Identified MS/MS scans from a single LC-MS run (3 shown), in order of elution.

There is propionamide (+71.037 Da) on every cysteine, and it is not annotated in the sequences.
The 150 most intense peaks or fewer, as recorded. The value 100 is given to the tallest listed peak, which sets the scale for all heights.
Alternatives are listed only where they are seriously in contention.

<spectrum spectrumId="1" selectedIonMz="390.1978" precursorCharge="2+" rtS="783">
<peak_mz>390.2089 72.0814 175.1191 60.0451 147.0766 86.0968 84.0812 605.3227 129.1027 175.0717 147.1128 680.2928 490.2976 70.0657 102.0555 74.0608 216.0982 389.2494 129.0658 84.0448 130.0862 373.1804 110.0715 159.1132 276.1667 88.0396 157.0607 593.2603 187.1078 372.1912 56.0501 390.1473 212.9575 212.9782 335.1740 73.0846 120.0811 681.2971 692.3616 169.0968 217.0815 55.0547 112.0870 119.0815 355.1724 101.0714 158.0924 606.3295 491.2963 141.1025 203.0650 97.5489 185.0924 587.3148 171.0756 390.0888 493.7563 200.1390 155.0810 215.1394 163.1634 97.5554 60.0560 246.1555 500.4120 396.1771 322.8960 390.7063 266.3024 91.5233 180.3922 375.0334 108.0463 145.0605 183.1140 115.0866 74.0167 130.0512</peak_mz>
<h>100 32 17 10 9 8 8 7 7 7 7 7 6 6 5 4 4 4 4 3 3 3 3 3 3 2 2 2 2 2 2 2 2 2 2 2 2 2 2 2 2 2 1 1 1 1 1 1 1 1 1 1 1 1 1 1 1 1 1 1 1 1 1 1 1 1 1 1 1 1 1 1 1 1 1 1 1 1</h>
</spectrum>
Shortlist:
1) SSDTLTR (confidence 0.98)
Cleavages seen: 5 of 6
Order not fixed by the main ion series: T4-L5
Assigned peaks: 175.1191 y1; 276.1667 y2; 490.2976 y4; 605.3227 y5; 692.3616 y6; 175.0717 b2; 158.0924 y1-NH3; 587.3148 y5-H2O; 157.0607 b2-H2O; 60.0451 a1; 147.0766 a2; 74.0608 immonium T; 86.0968 immonium L/I; 88.0396 immonium D; 112.0870 immonium R-NH3; 491.2963 y4 isotope; 606.3295 y5 isotope

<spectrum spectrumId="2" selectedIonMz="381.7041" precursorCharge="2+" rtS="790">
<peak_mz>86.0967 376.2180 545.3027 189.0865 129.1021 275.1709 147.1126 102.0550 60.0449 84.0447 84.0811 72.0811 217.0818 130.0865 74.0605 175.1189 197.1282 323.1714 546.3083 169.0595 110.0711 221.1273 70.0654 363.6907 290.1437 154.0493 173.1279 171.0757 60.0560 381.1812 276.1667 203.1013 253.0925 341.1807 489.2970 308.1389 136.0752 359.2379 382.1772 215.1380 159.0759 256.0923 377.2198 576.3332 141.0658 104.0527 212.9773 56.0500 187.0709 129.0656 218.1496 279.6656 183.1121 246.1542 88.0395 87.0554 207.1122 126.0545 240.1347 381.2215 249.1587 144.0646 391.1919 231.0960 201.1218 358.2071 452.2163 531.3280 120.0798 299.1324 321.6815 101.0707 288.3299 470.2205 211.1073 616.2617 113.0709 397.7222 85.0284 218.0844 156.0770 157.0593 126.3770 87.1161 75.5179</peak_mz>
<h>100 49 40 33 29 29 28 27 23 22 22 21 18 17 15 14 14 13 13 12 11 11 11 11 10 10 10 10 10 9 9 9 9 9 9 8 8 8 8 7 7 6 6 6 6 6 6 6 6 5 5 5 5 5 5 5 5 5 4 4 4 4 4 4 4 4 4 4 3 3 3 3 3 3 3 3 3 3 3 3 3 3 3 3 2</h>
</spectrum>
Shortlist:
1) EGSLTGAK (confidence 0.99)
Cleavages seen: 6 of 7
Order not fixed by the main ion series: E1-G2
Assigned peaks: 147.1126 y1; 218.1496 y2; 275.1709 y3; 376.2180 y4; 489.2970 y5; 576.3332 y6; 187.0709 b2; 129.1021 y1-H2O; 130.0865 y1-NH3; 201.1218 y2-NH3; 358.2071 y4-H2O; 279.6656 y6-H2O(2+); 169.0595 b2-H2O; 256.0923 b3-H2O; 470.2205 b5-H2O; 102.0550 a1; 159.0759 a2; 60.0449 immonium S; 74.0605 immonium T; 84.0447 immonium E-H2O; 84.0811 immonium K-NH3; 86.0967 immonium L/I; 377.2198 y4 isotope

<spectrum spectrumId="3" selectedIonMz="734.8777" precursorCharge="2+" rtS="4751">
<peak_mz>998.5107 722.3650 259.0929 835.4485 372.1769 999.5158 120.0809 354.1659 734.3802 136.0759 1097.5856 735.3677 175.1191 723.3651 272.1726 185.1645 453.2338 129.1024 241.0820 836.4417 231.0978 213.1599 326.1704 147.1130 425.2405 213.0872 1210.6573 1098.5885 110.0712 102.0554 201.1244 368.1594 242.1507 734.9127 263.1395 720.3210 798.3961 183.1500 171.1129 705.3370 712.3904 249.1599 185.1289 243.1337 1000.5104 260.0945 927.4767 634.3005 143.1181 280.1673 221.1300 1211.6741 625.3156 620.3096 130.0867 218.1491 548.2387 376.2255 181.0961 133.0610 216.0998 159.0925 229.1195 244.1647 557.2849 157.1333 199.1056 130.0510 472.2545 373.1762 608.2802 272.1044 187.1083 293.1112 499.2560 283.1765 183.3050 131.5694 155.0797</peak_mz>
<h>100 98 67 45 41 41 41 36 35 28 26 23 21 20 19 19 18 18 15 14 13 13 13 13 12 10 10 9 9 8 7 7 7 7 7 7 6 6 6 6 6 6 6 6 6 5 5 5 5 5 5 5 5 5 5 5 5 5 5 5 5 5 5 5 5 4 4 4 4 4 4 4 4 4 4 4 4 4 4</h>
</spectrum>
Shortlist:
1) EELVYLPCIYR (confidence 0.99)
Cleavages seen: 7 of 10
Order not fixed by the main ion series: C8-Y10
Assigned peaks: 175.1191 y1; 625.3156 y4; 722.3650 y5; 835.4485 y6; 998.5107 y7; 1097.5856 y8; 1210.6573 y9; 259.0929 b2; 372.1769 b3; 634.3005 b5; 608.2802 y4-NH3; 705.3370 y5-NH3; 241.0820 b2-H2O; 354.1659 b3-H2O; 453.2338 b4-H2O; 102.0554 a1; 231.0978 a2; 185.1645 int LV-CO; 213.1599 int LV; 243.1337 int EL; 263.1395 int VY; 272.1044 int PC; 376.2255 int LVY; 136.0759 immonium Y; 260.0945 b2 isotope; 723.3651 y5 isotope; 999.5158 y7 isotope; 1000.5104 y7 2nd isotope; 1098.5885 y8 isotope

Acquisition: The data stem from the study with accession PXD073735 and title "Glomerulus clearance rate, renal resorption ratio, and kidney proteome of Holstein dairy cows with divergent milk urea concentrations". Organism: Bos taurus. Conditions of this sample: strain: German Holstein; material: kidney cortex and medulla; medium: total mixed ration, 15% crude protein. The protein sample was treated with trypsin for digestion. Tandem mass spectra were obtained on Q Exactive HF.